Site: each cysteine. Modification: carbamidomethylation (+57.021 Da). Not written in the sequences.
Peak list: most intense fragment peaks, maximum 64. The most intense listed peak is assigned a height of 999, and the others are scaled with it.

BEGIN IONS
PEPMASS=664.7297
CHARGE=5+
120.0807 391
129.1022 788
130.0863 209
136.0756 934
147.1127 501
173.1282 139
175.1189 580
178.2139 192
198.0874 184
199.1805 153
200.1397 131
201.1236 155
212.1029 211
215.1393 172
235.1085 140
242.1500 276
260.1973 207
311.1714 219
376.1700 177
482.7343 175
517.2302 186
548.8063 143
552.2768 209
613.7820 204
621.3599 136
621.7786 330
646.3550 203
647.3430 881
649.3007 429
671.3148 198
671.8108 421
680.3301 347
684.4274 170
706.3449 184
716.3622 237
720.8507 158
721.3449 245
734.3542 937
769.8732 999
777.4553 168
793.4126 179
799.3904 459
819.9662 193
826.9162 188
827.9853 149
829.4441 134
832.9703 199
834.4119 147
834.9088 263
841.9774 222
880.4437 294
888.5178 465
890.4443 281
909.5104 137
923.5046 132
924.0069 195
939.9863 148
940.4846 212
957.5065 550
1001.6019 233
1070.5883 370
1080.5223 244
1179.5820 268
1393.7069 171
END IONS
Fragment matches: -
Sequence: unknown

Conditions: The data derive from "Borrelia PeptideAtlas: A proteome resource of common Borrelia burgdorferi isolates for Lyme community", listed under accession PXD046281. Taxon: Borreliella burgdorferi. Experimental condition: run type: fraction series; strain: B31-5A4; extract: total proteome, high pH reversed-phase fractionation; fraction: fraction 8.